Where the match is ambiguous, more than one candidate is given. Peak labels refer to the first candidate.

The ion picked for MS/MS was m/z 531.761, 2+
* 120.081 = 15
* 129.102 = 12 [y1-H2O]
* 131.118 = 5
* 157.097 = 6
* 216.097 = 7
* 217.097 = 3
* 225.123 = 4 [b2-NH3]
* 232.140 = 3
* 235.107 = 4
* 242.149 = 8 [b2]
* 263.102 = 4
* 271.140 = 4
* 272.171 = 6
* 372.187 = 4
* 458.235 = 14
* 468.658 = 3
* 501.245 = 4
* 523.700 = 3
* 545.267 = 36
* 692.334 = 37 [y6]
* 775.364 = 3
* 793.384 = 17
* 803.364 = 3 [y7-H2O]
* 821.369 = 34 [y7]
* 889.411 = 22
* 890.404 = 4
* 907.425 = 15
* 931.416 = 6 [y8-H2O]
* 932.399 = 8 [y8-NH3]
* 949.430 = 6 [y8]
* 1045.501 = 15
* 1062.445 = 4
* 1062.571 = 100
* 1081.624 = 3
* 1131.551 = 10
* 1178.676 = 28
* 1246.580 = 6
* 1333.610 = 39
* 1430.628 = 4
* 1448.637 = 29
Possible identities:
- LQEMES(fo)AVK (unlikely, 35%)

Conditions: Species: Mus musculus. Sample details: material: CD4+ effector T cells; extract: Strep-Tactin affinity purification of PD-1 complexes. Digestion: trypsin. Instrument for these spectra: Orbitrap Fusion Lumos. Multiply charged fragments may be listed at their singly charged m/z, since the data were charge-deconvoluted.